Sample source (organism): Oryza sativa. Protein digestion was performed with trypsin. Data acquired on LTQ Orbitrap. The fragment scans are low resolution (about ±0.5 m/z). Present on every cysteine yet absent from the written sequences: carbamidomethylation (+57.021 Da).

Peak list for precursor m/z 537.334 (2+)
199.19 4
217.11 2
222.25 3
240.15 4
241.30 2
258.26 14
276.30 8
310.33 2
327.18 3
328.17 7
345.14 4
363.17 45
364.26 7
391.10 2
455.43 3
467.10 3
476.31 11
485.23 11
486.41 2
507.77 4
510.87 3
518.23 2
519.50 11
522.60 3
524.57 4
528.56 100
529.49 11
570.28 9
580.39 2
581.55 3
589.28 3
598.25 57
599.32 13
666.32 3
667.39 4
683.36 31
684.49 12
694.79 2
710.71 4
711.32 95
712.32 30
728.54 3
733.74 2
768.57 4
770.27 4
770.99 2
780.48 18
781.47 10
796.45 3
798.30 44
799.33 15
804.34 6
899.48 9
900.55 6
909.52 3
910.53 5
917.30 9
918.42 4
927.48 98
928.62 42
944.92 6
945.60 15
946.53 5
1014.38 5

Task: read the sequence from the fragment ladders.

The neutral mass is 1072.653 Da for the 2+ precursor at m/z 537.334.

y-ion ladder, read starting at the C-terminus, from H2O plus a proton (19.018):
y2 276.30: +257.28 = maybe A + W, or C(+57.02) + P, or E + K/Q, or R + T; order not shown
y3 363.17: +86.87 = S
y4 476.31: +113.14 = L/I
y5 589.28: +112.97 = L/I
y ion 804.34: +215.06 = maybe K/Q + S, or N + T; order not shown
y ion 917.30: +112.96 = L/I
Difference between MH+ and the last y ion: 156.36 = R

The b series is read from the N-terminus and starts from a proton (1.007):
b ion 485.23: +484.22 = a gap, not read here
b ion 598.25: +113.02 = L/I
b ion 711.32: +113.07 = L/I
b ion 798.30: +86.98 = S
b ion 927.48: +129.18 = E
Taking water and the last b ion from MH+ leaves 128.17 = K/Q

Result: RL<gap 215.06>LLSE(K/Q), incomplete where a mass is shown. Any L could be I.

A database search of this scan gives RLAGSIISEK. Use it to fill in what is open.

215.06 Da is AGS, whose residues add up to 215.091.
The whole peptide comes to 1072.624 Da, against 1072.653 measured.

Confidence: firm, 99%
Identified fragments: y2 = 276.30 | y3 = 363.17 | y4 = 476.31 | y5 = 589.28 | y8 = 804.34 | y9 = 917.30 | b5 = 485.23 | b6 = 598.25 | b7 = 711.32 | b8 = 798.30 | b9 = 927.48 | y3-18 = 345.14 | b5-18 = 467.10 | b6-18 = 580.39 | b8-18 = 780.48 | b9-18 = 909.52 | b9-17 = 910.53 | a6 = 570.28 | y9-18 or a9 = 899.48 | precursor-18(2+) = 528.56 | y3 iso1 = 364.26 | b5 iso1 = 486.41 | b6 iso1 = 599.32 | b7 iso1 = 712.32 | b8 iso1 = 799.33 | y9 iso1 = 918.42 | b9 iso1 = 928.62